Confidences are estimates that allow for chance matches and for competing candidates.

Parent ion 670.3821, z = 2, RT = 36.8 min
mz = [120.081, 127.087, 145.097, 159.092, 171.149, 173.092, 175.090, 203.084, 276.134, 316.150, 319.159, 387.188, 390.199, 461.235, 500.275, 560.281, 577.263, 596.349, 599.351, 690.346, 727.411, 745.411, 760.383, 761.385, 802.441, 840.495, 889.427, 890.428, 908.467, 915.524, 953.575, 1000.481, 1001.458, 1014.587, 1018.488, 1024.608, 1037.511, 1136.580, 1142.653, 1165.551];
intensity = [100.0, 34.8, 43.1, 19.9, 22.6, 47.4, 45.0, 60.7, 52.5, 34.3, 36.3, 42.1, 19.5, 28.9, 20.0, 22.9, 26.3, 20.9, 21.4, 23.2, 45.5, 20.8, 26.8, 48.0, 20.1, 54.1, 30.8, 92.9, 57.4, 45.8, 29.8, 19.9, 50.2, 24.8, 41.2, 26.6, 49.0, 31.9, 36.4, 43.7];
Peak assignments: 599.351 y5, 727.411 y6, 840.495 y7, 953.575 y8, 1024.608 y9, 316.150 b3, 387.188 b4, 500.275 b5
Sequences that fit: {"SDIALIQIQNPK": "45%", "SDIALLQIQNPK": "45%"}

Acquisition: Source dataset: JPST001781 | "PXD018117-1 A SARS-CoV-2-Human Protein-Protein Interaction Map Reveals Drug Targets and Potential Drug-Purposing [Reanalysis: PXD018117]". Affinity-purification mass spectrometry was used to map physical interactions between 26 SARS-CoV-2 proteins, used as baits, and human host proteins in cultured human cells, to find druggable host factors. Protein digestion was performed with trypsin. Note that the instrument was Q Exactive Plus.